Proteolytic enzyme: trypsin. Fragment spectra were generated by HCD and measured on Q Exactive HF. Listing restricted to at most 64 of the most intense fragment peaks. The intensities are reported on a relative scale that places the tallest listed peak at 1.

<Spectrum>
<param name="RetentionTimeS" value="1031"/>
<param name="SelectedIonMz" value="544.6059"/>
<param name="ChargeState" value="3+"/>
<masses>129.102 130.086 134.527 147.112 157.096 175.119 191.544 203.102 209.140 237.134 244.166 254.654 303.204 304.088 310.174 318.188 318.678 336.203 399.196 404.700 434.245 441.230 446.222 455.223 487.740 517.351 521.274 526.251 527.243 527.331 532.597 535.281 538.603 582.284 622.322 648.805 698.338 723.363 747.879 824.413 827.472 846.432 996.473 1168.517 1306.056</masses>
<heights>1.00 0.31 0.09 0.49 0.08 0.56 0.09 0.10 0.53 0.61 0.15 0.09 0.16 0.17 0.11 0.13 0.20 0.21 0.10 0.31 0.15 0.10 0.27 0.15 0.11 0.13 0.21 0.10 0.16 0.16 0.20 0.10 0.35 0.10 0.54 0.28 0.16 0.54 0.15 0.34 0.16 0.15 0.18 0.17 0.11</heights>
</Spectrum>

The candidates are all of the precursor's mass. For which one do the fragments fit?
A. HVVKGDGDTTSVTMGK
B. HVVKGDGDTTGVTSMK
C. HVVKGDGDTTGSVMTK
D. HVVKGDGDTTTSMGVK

D, i.e. HVVKGDGDTTTSMGVK.

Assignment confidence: near certain
Interpreted peaks: y1-H2O at 129.102, b2 at 237.134, y7 at 723.363, y6 at 622.322, a2 at 209.140, y1 at 147.112, prec-H2O^3 at 538.603, y8 at 824.413, b8^2 at 404.700, y1-NH3 at 130.086, y13^2 at 648.805, b9-H2O^2 at 446.222, y5 at 521.274, b3 at 336.203, b6^2 at 318.678, y10 at 996.473, y12 at 1168.517, y3 at 303.204, y14^2 at 698.338, b9^2 at 455.223, y15^2 at 747.879, y4 at 434.245, b3-H2O at 318.188, internal-TT at 203.102, internal-GV at 157.096